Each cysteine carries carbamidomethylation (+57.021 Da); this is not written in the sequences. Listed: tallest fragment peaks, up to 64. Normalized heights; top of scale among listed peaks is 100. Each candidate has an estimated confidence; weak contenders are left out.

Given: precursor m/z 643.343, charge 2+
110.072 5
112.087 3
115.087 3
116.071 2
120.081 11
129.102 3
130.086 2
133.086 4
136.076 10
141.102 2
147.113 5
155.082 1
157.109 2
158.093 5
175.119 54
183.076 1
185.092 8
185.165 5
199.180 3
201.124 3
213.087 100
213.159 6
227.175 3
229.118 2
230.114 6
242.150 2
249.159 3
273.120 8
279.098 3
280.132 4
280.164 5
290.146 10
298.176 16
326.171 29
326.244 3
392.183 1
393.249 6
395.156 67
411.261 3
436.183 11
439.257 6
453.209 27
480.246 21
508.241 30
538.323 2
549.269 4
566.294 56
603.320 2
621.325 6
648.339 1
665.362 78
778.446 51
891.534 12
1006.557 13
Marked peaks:
112.09: immonium R-NH3
136.08: immonium Y
155.08: a(2)
157.11: y(1)-H2O
158.09: y(1)-NH3
175.12: y(1)
183.08: b(2)
185.09: internal-PD-CO
185.17: internal-LV-CO
199.18: internal-LL-CO
201.12: internal-DL-CO
213.09: internal-PD
213.16: internal-LV
227.18: internal-LL
229.12: internal-DL
273.12: y(2)-NH3
279.10: internal-YD
280.13: b(3)
290.15: y(2)
326.17: internal-PDL
326.24: internal-LLV
392.18: internal-LYD
395.16: b(4)
436.18: y(3)-NH3
439.26: internal-PDLL
453.21: y(3)
480.25: a(5)
508.24: b(5)
538.32: internal-PDLLV
549.27: y(4)-NH3
566.29: y(4)
603.32: b(6)-H2O
621.33: b(6)
648.34: y(5)-NH3
665.36: y(5)
778.45: y(6)
891.53: y(7)
1006.56: y(8)
Best hit: [Gln->pyro-Glu]-QAPDLLVLYDR
How sure: 0.99
Not ruled out: none
Modified residues: cyclisation to pyroglutamate on the N-terminus
Chemical formula: C59H92N14O18
Matched intensity: 89%
Bonds covered: 9 of 10
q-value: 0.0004
Neutral mass: 1284.671 Da
Order taken from the database: Q1-A2

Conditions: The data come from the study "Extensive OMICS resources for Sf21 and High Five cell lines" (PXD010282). Species in the dataset: Spodoptera frugiperda and Trichoplusia ni. Conditions of this sample: strain: Sf21; material: cells; extract: tryptic peptides, high pH reversed-phase prefractionated; method: MaxQuant Andromeda peak list, HCD FTMS. Proteins were subjected to digestion with trypsin. Fragment m/z values are singly charged equivalents where a charge could be assigned, and as recorded otherwise.